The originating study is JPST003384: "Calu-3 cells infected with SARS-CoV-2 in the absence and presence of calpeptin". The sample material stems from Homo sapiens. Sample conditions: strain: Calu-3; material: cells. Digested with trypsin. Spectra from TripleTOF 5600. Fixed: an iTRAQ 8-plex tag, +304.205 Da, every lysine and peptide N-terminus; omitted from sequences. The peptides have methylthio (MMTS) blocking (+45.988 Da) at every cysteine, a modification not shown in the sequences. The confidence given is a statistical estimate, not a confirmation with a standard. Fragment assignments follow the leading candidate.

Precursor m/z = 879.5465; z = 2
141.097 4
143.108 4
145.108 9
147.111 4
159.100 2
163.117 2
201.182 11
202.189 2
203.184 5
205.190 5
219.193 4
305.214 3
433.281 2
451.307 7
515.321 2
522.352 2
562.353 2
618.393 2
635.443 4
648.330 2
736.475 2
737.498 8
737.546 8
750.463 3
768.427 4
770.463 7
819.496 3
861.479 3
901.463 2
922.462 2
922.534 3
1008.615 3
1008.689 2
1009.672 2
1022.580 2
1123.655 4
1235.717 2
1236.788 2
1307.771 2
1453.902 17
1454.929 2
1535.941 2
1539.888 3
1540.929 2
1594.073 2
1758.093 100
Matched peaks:
522.352,y2
635.443,y3
750.463,y4
737.498,b1
1008.615,b4
1123.655,b5
1307.771,b7
Possible sequences:
1. KVGDDIAK (0.90)
Calculated mass: 1757.0815 Da
Mass error: -1.7 ppm
Cleavages seen: 5 of 7
Source protein: Large ribosomal subunit protein uL11 (RPL12, P30050)
Position in protein: 41-48
Species: Homo sapiens
Neutral mass: 1757.078 Da
Residues the ladder does not order: V2-D4